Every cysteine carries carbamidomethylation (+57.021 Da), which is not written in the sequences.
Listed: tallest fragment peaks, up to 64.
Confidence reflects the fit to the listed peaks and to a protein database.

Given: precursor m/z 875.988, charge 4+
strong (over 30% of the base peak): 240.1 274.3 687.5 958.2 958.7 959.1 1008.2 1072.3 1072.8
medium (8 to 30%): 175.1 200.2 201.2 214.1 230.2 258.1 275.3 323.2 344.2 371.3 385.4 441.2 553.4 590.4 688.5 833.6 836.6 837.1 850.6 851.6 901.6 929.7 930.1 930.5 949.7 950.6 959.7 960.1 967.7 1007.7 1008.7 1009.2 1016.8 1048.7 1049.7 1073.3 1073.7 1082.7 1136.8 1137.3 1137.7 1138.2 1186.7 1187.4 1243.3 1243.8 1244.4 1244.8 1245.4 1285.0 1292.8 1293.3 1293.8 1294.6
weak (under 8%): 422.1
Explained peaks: 175.1 = y1 +R, 590.4 = y4 +WTQ, 687.5 = y5 +P, 850.6 = y6 +Y, 949.7 = y7 +V, 1048.7 = y8 +V, 836.6 = y14++, 929.7 = y16++ +GE, 958.2 = y17++ +G, 1072.3 = y19++ +EV, 1136.8 = y20++ +E, 1243.3 = y22++ +NV, 1292.8 = y23++ +V, 258.1 = b3 +ASV, 371.3 = b4 +I, 1016.8 = b10, 833.6 = y6-NH3, 553.4 = b6-H2O, 1007.7 = y18++ or b20++, 688.5 = y5 13C, 851.6 = y6 13C, 950.6 = y7 13C, 1049.7 = y8 13C
Rank 1: ASVISLFAKVNVEEVGGEALGRLLVVYPWTQR [toss-up, 50%]; else ASVLSLFAKVNVEEVGGEALGRLLVVYPWTQR [toss-up, 50%]

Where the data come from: The protein sample was treated with trypsin for digestion. Spectra were acquired by HCD fragmentation. Expect fragment mass errors of up to 0.5 m/z.